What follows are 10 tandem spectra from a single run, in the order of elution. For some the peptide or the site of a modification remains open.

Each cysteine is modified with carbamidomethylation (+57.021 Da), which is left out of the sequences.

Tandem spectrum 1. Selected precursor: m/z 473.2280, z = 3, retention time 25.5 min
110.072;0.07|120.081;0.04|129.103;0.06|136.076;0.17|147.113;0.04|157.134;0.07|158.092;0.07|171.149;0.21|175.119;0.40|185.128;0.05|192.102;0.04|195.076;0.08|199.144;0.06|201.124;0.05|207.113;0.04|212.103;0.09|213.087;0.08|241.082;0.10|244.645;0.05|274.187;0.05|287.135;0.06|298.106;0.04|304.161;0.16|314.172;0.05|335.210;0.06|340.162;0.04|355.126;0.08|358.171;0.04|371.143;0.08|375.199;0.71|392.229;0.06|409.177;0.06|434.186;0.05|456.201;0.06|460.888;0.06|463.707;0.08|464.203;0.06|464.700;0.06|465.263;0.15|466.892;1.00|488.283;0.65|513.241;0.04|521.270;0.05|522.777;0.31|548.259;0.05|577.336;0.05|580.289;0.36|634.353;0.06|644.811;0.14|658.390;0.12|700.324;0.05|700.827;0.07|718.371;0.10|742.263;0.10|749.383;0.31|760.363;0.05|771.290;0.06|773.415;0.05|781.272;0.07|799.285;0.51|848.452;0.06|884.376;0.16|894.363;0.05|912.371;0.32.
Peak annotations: 175.12 -> y1 +R, 304.16 -> y2 +E, 375.20 -> y3 +A, 488.28 -> y4 +L, 244.65 -> y4(2+), 658.39 -> y6 +GL, 773.42 -> y7 +D, 465.26 -> y8(2+) +R, 522.78 -> y9(2+) +D, 580.29 -> y10(2+) +D, 644.81 -> y11(2+) +E, 158.09 -> y1-NH3, 287.14 -> y2-NH3, 358.17 -> y3-NH3, 241.08 -> b2-NH3, 355.13 -> b3-H2O, 742.26 -> b6-NH3, 371.14 -> b6-H2O(2+), 799.29 -> b7-NH3, 912.37 -> b8-NH3, 456.20 -> b8-H2O(2+), 548.26 -> b10-H2O(2+), 466.89 -> prec-H2O(3+), 157.13 -> LA-CO internal, 185.13 -> LA internal, 314.17 -> LAE internal
Plausible peptides:
1. QEDDRDGLLAER at M+1: 90%
Calculated monoisotopic mass: 1415.6641 Da | Intensity explained: 67% | Backbone bonds with an ion: 10 of 11

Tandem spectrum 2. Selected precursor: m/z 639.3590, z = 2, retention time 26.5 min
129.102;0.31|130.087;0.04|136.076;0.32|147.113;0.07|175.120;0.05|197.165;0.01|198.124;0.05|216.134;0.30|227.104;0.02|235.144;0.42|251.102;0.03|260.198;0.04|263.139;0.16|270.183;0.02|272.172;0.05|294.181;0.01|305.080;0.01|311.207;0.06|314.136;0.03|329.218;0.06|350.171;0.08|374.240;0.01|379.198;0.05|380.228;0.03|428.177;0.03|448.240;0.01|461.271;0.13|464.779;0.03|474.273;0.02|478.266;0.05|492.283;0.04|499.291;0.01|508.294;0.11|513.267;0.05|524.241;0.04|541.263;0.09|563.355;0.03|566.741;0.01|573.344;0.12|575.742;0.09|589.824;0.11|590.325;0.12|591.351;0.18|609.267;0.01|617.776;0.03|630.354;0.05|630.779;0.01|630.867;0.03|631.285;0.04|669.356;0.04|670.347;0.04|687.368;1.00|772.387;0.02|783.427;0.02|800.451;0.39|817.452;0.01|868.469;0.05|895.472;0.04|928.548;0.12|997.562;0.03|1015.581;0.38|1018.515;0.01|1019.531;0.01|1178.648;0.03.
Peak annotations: 147.11 -> y1 +K, 260.20 -> y2 +L, 374.24 -> y3 +N, 461.27 -> y4 +S, 687.37 -> y6 +PE, 800.45 -> y7 +L, 928.55 -> y8 +K, 464.78 -> y8(2+), 1015.58 -> y9 +S, 508.29 -> y9(2+), 1178.65 -> y10 +Y, 589.82 -> y10(2+), 263.14 -> b2 +VY, 350.17 -> b3 +S, 478.27 -> b4 +K, 591.35 -> b5 +L, 817.45 -> b7 +PE, 1018.52 -> b9 +SN, 129.10 -> y1-H2O, 130.09 -> y1-NH3, 669.36 -> y6-H2O, 670.35 -> y6-NH3, 783.43 -> y7-NH3, 997.56 -> y9-H2O, 499.29 -> y9-H2O(2+), 573.34 -> b5-H2O, 235.14 -> a2, 563.36 -> a5, 630.35 -> prec-H2O(2+), 198.12 -> SK-H2O internal, 216.13 -> SK internal, 227.10 -> PE internal, 251.10 -> YS internal, 311.21 -> SKL-H2O internal, 314.14 -> PES internal, 329.22 -> SKL internal, 379.20 -> YSK internal, 428.18 -> PESN internal, 492.28 -> YSKL internal, 541.26 -> PESNL internal, 136.08 -> imm. Y, 590.33 -> y10(2+) 13C
Plausible peptides:
1. VYSKLPESNLK: 99%
Calculated monoisotopic mass: 1276.7027 Da | Intensity explained: 89% | Backbone bonds with an ion: 9 of 10

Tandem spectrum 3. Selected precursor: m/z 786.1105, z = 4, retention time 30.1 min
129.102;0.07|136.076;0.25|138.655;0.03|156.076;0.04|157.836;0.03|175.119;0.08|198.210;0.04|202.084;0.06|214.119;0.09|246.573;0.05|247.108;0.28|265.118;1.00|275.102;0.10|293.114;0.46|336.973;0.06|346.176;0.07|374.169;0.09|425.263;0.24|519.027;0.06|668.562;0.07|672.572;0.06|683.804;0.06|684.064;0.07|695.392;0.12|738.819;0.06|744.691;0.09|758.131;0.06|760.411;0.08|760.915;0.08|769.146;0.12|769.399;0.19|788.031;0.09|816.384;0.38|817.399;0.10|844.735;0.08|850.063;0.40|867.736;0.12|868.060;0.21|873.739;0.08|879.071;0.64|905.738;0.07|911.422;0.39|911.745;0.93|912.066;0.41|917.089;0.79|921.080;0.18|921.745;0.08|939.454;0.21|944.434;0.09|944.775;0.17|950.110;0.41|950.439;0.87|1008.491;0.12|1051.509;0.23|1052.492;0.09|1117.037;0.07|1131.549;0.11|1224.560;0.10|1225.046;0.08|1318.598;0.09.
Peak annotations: 175.12 -> y1 +R, 425.26 -> y3 +LH, 695.39 -> y11(2+), 939.45 -> y15(2+), 1051.51 -> y17(2+) +SH, 816.38 -> y20(3+) +SEE, 850.06 -> y21(3+) +T, 879.07 -> y22(3+) +S, 917.09 -> y23(3+) +N, 950.11 -> y24(3+) +V, 293.11 -> b2 +EY, 275.10 -> b2-H2O, 374.17 -> b3-H2O, 265.12 -> a2, 202.08 -> NS internal, 214.12 -> VN internal, 136.08 -> imm. Y, 950.44 -> y24(3+) 13C
Plausible peptides:
1. EYVNSTSEESHDEDEIRPVQQQDLHR at M+1: 90%
Calculated monoisotopic mass: 3139.4079 Da | Intensity explained: 55% | Backbone bonds with an ion: 10 of 25

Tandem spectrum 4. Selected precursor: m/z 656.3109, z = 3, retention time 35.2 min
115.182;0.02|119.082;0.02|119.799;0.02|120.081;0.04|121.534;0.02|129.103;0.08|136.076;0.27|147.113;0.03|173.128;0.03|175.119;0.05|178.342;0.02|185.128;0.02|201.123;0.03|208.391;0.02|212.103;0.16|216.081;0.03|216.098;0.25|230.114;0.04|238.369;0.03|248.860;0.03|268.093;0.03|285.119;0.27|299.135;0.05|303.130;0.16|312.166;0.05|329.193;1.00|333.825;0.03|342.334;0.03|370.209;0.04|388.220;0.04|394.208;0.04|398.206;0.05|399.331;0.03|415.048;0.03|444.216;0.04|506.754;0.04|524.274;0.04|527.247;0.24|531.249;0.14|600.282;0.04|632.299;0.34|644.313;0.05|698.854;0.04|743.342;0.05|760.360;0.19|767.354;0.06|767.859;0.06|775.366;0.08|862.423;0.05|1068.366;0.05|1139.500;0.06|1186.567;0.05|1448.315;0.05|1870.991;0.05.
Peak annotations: 175.12 -> y1 +R, 329.19 -> y3 +PG, 444.22 -> y4 +D, 531.25 -> y5 +S, 632.30 -> y6 +T, 760.36 -> y7 +Q, 1139.50 -> y10 +DYT, 216.10 -> b2 +SQ, 303.13 -> b3 +S, 312.17 -> y3-NH3, 285.12 -> b3-H2O, 398.21 -> b4-H2O, 173.13 -> SL-CO internal, 201.12 -> SL internal, 212.10 -> PN internal, 230.11 -> TQ internal, 299.14 -> PNS internal, 527.25 -> PNSLD internal, 136.08 -> imm. Y
Plausible peptides:
1. SQSLPNSLDYTQTSDPGR at M+1: 90%
Calculated monoisotopic mass: 1964.9076 Da | Intensity explained: 72% | Backbone bonds with an ion: 9 of 17

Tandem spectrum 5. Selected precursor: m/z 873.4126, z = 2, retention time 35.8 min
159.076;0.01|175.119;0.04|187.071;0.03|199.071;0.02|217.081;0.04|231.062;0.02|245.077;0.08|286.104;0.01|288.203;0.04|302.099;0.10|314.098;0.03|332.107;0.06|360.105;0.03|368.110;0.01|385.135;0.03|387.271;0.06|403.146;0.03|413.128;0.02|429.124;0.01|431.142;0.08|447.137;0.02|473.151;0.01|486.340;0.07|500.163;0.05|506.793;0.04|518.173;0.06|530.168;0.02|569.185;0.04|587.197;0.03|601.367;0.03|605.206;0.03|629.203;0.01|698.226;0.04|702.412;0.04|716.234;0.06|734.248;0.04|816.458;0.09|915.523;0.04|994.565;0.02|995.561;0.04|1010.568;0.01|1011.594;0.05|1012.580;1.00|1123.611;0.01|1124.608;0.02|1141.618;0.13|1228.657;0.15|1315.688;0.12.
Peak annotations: 175.12 -> y1 +R, 288.20 -> y2 +L, 387.27 -> y3 +V, 486.34 -> y4 +V, 601.37 -> y5 +N(+0.98), 702.41 -> y6 +T, 816.46 -> y7 +N, 915.52 -> y8 +V, 1012.58 -> y9 +P, 506.79 -> y9(2+), 1141.62 -> y10 +E, 1228.66 -> y11 +S, 1315.69 -> y12 +S, 187.07 -> b2 +AD, 302.10 -> b3 +D, 431.14 -> b4 +E, 518.17 -> b5 +S, 605.21 -> b6 +S, 734.25 -> b7 +E, 994.57 -> y9-H2O, 995.56 -> y9-NH3, 1123.61 -> y10-H2O, 413.13 -> b4-H2O, 500.16 -> b5-H2O, 587.20 -> b6-H2O, 716.23 -> b7-H2O, 159.08 -> a2, 403.15 -> a4, 199.07 -> ES-H2O internal, 217.08 -> ES internal, 231.06 -> DD internal, 245.08 -> DE internal, 314.10 -> DES-H2O internal, 332.11 -> DES internal, 360.11 -> DDE internal, 447.14 -> DDES internal
Plausible peptides:
1. ADDESSEPVNTN(+0.98)VVLR: 99%
Calculated monoisotopic mass: 1744.8115 Da | Intensity explained: 91% | Backbone bonds with an ion: 14 of 15

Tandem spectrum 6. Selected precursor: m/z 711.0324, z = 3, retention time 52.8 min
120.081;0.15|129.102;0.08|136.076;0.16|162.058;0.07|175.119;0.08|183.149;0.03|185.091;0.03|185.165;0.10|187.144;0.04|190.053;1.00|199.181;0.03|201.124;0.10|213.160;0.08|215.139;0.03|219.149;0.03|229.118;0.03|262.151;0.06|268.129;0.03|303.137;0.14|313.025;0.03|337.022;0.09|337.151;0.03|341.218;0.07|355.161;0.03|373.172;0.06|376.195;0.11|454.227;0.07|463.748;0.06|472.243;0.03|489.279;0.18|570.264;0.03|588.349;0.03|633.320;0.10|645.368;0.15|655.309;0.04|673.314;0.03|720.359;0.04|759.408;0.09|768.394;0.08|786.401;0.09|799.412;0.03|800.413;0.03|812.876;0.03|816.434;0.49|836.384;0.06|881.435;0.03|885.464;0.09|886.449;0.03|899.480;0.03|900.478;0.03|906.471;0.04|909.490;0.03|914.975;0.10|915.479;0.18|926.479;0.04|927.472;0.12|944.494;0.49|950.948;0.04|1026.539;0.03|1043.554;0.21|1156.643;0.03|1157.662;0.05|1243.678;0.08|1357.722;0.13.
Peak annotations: 175.12 -> y1 +R, 262.15 -> y2 +S, 376.20 -> y3 +N, 489.28 -> y4 +L, 588.35 -> y5 +V, 645.37 -> y6 +G, 759.41 -> y7 +N, 816.43 -> y8 +G, 944.49 -> y9 +Q, 1043.55 -> y10 +V, 1156.64 -> y11 +L, 1243.68 -> y12 +S, 1357.72 -> y13 +N, 914.98 -> y18(2+), 190.05 -> b1 +(+42.01)-M(+15.99), 303.14 -> b2 +L, 799.41 -> y8-NH3, 926.48 -> y9-H2O, 927.47 -> y9-NH3, 463.75 -> y9-H2O(2+), 1026.54 -> y10-NH3, 906.47 -> y18-NH3(2+), 570.26 -> b5-H2O, 162.06 -> a1, 185.09 -> PS internal, 185.17 -> LV-CO internal, 201.12 -> SL internal, 213.16 -> LV internal, 341.22 -> LVQ internal, 373.17 -> PSTS internal, 472.24 -> PSTSV internal, 915.48 -> y18(2+) 13C
Plausible peptides:
1. (+42.01)-M(+15.99)LPSTSVNSLVQGNGVLNSR: 99%
Calculated monoisotopic mass: 2130.0739 Da | Intensity explained: 73% | Backbone bonds with an ion: 15 of 19

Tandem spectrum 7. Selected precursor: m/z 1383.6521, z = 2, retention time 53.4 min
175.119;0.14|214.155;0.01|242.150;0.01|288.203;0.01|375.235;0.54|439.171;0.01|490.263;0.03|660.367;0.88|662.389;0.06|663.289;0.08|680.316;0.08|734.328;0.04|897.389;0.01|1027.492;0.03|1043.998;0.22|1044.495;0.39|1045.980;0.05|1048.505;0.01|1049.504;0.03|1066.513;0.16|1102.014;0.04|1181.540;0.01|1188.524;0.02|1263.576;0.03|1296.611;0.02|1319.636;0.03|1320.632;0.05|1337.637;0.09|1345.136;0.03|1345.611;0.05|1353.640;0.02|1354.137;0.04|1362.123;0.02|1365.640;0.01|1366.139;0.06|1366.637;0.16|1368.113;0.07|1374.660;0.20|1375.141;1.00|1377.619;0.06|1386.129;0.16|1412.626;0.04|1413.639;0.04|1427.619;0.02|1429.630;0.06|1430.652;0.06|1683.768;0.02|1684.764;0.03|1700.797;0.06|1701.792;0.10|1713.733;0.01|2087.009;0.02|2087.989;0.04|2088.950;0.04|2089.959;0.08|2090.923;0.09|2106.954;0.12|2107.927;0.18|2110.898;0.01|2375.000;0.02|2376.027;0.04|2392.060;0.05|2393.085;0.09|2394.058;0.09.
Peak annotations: 175.12 -> y1 +R, 288.20 -> y2 +I, 375.24 -> y3 +S, 490.26 -> y4 +D, 660.37 -> y6 +GL, 1066.51 -> y9 +QYD, 1181.54 -> y10 +D, 1337.64 -> y11 +R, 2087.01 -> y17, 1044.00 -> y17(2+), 1319.64 -> y21(2+), 242.15 -> b2 +QI, 680.32 -> b5 +WHD, 1027.49 -> b8 +AYL, 1429.63 -> b11 +TWD, 1700.80 -> b13 +RD, 2106.95 -> b16 +QYD, 2392.06 -> b19 +GLD, 1296.61 -> b21(2+) +SI, 1048.51 -> y9-H2O, 1049.50 -> y9-NH3, 1320.63 -> y11-NH3, 663.29 -> b5-NH3, 734.33 -> b6-NH3, 897.39 -> b7-NH3, 1412.63 -> b11-NH3, 1683.77 -> b13-NH3, 2088.95 -> b16-H2O, 2375.00 -> b19-NH3, 214.16 -> a2, 1374.66 -> prec-H2O(2+), 1375.14 -> prec-NH3(2+), 439.17 -> WHD internal, 1044.50 -> y17(2+) 13C, 1413.64 -> b11-NH3 13C, 1684.76 -> b13-NH3 13C, 1701.79 -> b13 13C, 2089.96 -> b16-H2O 13C
Plausible peptides:
1. QIWHDAYLTWDRDQYDGLDSIR: 99%
Calculated monoisotopic mass: 2765.2834 Da | Intensity explained: 76% | Backbone bonds with an ion: 12 of 21

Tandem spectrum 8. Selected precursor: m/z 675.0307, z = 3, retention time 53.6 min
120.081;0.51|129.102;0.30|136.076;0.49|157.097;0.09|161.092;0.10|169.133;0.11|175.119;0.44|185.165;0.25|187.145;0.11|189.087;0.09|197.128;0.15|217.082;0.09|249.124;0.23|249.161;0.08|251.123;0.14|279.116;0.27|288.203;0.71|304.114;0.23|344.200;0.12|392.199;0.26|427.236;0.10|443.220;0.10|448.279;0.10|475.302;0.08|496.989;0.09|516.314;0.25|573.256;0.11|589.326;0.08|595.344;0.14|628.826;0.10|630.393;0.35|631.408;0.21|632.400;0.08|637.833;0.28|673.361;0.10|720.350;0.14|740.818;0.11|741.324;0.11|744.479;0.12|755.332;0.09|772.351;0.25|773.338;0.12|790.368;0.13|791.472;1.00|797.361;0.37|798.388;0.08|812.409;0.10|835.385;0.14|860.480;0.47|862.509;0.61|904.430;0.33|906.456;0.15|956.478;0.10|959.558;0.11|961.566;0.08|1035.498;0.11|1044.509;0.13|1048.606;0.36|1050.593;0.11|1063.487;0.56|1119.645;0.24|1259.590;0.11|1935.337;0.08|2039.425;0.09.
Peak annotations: 448.28 -> y4, 595.34 -> y5 +F, 791.47 -> y7 +PV, 862.51 -> y8 +A, 961.57 -> y9 +V, 1048.61 -> y10 +S, 1119.65 -> y11 +A, 189.09 -> b2 +TS, 304.11 -> b3 +D, 790.37 -> b8, 129.10 -> y1-H2O, 772.35 -> b8-H2O, 773.34 -> b8-NH3, 956.48 -> b10-H2O, 161.09 -> a2, 344.20 -> PVF internal, 120.08 -> imm. F
Plausible peptides:
1. TSDVSQATLASVAPVFTVTK at M+1: 90%
Calculated monoisotopic mass: 2021.0681 Da | Intensity explained: 34% | Backbone bonds with an ion: 10 of 19

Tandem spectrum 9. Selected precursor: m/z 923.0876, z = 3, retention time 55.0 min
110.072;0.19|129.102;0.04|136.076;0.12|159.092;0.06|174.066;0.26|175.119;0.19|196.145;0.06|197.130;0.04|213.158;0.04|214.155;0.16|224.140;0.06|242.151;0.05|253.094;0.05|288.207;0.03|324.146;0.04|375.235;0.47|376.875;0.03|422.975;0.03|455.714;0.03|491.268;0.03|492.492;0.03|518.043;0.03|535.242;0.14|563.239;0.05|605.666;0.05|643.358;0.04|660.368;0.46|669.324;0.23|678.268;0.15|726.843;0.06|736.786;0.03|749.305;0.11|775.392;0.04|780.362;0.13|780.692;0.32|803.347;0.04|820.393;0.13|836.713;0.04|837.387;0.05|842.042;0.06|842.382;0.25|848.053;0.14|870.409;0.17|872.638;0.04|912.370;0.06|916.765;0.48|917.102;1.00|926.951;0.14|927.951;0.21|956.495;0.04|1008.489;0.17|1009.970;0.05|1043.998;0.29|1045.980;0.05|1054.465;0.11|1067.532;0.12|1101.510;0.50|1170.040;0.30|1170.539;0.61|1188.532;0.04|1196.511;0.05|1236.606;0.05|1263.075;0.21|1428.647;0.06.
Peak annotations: 175.12 -> y1 +R, 288.21 -> y2 +I, 375.24 -> y3 +S, 660.37 -> y6 +GLD, 775.39 -> y7 +D, 669.32 -> y11(2+), 726.84 -> y12(2+) +D, 870.41 -> y14(2+) +TW, 926.95 -> y15(2+) +L, 1008.49 -> y16(2+) +Y, 1044.00 -> y17(2+) +A, 1101.51 -> y18(2+) +D, 1170.04 -> y19(2+) +H, 780.36 -> y19(3+), 1263.08 -> y20(2+) +W, 242.15 -> b2 +QI, 224.14 -> b2-H2O, 842.38 -> b13-NH3(2+), 214.16 -> a2, 916.77 -> prec-H2O(3+), 917.10 -> prec-NH3(3+), 253.09 -> HD internal, 324.15 -> WH internal, 110.07 -> imm. H, 136.08 -> imm. Y, 159.09 -> imm. W, 780.69 -> y19(3+) 13C, 1170.54 -> y19(2+) 13C
Plausible peptides:
1. QIWHDAYLTWDRDQYDGLDSIR at M+1: 85%
Calculated monoisotopic mass: 2765.2834 Da | Intensity explained: 73% | Backbone bonds with an ion: 14 of 21

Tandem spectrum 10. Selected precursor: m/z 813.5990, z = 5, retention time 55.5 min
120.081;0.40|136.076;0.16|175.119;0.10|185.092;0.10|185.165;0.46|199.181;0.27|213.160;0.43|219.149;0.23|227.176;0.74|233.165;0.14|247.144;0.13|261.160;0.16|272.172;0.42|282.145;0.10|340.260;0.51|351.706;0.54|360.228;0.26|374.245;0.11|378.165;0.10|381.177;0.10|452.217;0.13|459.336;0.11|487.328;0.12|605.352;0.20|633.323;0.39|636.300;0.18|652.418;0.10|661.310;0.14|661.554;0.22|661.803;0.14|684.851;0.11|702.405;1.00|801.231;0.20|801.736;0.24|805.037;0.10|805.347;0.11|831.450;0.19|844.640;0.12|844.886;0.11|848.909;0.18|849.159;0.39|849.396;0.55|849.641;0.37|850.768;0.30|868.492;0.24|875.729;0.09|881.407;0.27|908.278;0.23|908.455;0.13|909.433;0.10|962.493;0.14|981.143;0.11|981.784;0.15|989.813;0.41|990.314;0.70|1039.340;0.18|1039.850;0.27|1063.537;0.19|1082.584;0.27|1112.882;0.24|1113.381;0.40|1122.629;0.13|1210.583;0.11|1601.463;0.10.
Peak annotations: 175.12 -> y1 +R, 272.17 -> y2 +P, 605.35 -> y5 +PHV, 702.41 -> y6 +P, 351.71 -> y6(2+), 831.45 -> y7 +E, 962.49 -> y8 +M, 1063.54 -> y9 +T, 908.46 -> y16(2+), 881.41 -> y24(3+), 227.18 -> b2 +LL, 340.26 -> b3 +L, 487.33 -> b4 +F, 1122.63 -> b11, 199.18 -> a2, 459.34 -> a4, 282.15 -> PSP internal, 374.25 -> LLF internal, 381.18 -> PPGE internal, 452.22 -> PPGEA internal, 120.08 -> imm. F
Plausible peptides:
1. LLLFPSPPGEAPTTPSSSDEHSPHNGSLFTMEPPHVPR at M+1: 80%
2. LLLFPSPPGEAPTTPSSSDEHSPHN(+0.98)GSLFTMEPPHVPR: 5%
Deamidation and a 13C precursor both add about 1 Da.

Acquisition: Source species: Homo sapiens. Peptides were generated by digestion with trypsin. MS2 fragmentation method: HCD.